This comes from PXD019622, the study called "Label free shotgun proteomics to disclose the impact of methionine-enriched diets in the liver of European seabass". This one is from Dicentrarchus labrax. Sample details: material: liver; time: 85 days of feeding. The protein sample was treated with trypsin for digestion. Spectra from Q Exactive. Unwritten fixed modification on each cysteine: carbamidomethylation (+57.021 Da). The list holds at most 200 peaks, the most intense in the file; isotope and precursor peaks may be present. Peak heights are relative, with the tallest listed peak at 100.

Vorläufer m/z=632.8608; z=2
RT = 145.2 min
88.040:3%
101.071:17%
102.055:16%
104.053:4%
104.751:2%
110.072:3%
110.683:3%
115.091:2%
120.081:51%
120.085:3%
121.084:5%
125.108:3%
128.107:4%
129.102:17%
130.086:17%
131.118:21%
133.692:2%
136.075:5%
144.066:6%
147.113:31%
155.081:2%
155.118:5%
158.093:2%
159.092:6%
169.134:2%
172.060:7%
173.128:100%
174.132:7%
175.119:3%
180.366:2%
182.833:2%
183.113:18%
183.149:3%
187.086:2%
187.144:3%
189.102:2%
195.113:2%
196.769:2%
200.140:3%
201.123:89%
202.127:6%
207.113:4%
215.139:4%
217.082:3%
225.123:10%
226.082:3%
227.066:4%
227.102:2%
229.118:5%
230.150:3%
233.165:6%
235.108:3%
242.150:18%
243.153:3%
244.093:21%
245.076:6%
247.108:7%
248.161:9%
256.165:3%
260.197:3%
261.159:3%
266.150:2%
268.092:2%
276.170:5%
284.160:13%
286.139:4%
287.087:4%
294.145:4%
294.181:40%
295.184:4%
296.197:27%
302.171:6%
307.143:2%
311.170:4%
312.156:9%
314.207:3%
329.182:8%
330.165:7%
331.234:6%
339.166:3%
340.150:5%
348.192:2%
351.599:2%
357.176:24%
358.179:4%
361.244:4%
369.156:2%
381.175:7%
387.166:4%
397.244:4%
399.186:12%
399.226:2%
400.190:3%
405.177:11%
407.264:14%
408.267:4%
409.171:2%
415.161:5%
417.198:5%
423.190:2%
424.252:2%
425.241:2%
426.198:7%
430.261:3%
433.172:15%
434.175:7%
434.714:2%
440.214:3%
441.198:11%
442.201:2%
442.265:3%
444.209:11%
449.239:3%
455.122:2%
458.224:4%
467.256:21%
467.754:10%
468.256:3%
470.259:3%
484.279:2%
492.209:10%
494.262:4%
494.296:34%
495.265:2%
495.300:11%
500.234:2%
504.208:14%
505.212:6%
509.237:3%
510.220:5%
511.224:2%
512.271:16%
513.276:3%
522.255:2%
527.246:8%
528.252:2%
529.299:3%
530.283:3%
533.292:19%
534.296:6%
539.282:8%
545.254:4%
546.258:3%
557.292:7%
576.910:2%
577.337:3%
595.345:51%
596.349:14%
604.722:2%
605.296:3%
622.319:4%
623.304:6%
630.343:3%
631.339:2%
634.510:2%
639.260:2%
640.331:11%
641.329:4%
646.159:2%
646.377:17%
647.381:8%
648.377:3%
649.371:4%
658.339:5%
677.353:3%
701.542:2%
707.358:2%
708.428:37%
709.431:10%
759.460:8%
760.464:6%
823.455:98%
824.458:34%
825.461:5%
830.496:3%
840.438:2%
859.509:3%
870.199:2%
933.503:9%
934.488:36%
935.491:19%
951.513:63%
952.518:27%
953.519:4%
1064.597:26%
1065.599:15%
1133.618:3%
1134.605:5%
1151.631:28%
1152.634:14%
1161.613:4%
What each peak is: 147.113 y1, 294.181 y2, 407.264 y3, 494.296 y4, 595.345 y5, 708.428 y6, 823.455 y7, 951.513 y8, 1064.597 y9, 1151.631 y10, 201.123 b2, 314.207 b3, 442.265 b4, 557.292 b5, 129.102 y1-H2O, 130.086 y1-NH3, 276.170 y2-H2O, 577.337 y5-H2O, 933.503 y8-H2O, 934.488 y8-NH3, 467.256 y8-H2O++, 1133.618 y10-H2O, 1134.605 y10-NH3, 183.113 b2-H2O, 296.197 b3-H2O, 424.252 b4-H2O, 425.241 b4-NH3, 539.282 b5-H2O, 840.438 b8-H2O, 173.128 a2, 529.299 a5, 187.144 internal-IT-CO, 215.139 internal-IT, 229.118 internal-DI, 233.165 internal-LF-CO, 242.150 internal-IQ, 244.093 internal-QD, 261.159 internal-LF, 284.160 internal-ITS-H2O, 302.171 internal-ITS, 311.170 internal-SIQ-H2O, 312.156 internal-DIT-H2O, 329.182 internal-SIQ, 330.165 internal-DIT, 348.192 internal-SLF, 357.176 internal-IQD, 417.198 internal-DITS, 444.209 internal-SIQD, 449.239 internal-TSLF, 458.224 internal-QDIT, 470.259 internal-IQDI, 88.040 imm. D, 101.071 imm. Q, 120.081 imm. F, 121.084 imm. F iso1, 174.132 a2 iso1, 202.127 b2 iso1, 243.153 internal-IQ iso1, 295.184 y2 iso1, 358.179 internal-IQD iso1, 408.267 y3 iso1, 467.754 y8-H2O++ iso1, 468.256 y8-H2O++ iso2, 495.300 y4 iso1, 596.349 y5 iso1, 709.431 y6 iso1, 824.458 y7 iso1, 825.461 y7 iso2, 935.491 y8-NH3 iso1, 952.518 y8 iso1, 953.519 y8 iso2, 1065.599 y9 iso1, 1152.634 y10 iso1
Proposed sequence: ISIQDITSLFK
Posterior probability: 0.99
Next best: none
Modifications: none
Error: -0.3 ppm
Share of listed intensity explained: 69%
Cleavages seen: 10 of 10
Protein match: Caspase-6 (LOC127355418, A0A8C4EN58)
Species: Dicentrarchus labrax
Stretches of unproven order: none